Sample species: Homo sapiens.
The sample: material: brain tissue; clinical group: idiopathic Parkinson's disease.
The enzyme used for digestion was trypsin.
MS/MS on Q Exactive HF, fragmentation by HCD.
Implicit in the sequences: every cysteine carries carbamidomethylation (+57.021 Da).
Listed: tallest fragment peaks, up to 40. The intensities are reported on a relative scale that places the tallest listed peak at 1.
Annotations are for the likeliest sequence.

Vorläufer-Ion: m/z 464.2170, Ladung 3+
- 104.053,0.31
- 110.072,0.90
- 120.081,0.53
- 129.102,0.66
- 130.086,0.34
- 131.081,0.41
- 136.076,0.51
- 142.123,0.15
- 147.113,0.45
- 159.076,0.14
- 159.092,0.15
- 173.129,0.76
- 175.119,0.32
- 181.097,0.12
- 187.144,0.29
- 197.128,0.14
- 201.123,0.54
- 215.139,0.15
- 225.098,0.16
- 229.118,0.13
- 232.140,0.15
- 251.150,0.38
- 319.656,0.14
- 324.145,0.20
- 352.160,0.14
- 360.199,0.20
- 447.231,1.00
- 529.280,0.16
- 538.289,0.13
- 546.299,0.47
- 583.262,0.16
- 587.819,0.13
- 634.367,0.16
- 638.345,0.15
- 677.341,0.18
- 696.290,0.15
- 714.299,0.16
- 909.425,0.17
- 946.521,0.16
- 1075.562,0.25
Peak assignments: {"175.119": "y1 +R", "232.140": "y2 +G", "360.199": "y3 +Q", "447.231": "y4 +S", "546.299": "y5 +V", "677.341": "y6 +M", "909.425": "y8 +TM", "159.076": "b2 +SA", "583.262": "b5 +WHT", "714.299": "b6 +M", "696.290": "b6-H2O", "131.081": "a2", "324.145": "int WH", "104.053": "immonium M", "110.072": "immonium H", "159.092": "immonium W"}
ID: SAWHTMMVSQGR
Reliability: very strong, 99%
Other contenders: none
Calculated monoisotopic mass: 1389.6282 Da
Share of listed intensity explained: 43%
Bonds covered: 9 of 11